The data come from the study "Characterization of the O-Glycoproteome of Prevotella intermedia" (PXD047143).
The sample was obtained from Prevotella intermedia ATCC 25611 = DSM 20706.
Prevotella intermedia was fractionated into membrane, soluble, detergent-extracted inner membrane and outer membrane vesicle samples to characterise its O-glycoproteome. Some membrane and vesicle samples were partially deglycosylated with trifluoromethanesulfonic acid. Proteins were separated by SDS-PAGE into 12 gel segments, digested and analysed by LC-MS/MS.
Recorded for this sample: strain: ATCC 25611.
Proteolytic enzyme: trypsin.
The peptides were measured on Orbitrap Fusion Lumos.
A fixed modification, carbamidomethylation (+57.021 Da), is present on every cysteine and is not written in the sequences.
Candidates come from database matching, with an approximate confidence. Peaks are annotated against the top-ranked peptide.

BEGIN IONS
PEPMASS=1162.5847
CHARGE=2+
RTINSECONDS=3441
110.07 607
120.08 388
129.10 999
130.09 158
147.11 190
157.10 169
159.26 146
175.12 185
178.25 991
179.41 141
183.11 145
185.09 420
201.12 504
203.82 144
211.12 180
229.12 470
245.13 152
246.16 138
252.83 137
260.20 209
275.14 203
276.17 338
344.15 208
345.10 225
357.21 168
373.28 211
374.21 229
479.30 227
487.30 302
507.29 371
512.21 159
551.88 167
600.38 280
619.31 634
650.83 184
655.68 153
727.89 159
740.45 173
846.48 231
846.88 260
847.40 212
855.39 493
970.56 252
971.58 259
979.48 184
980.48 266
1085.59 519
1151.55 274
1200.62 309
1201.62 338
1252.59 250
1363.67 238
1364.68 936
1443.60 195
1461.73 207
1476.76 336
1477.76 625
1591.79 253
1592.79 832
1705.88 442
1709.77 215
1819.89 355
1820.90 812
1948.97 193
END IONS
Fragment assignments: none made
What it could be: none found
Precursor neutral mass: 2323.155 Da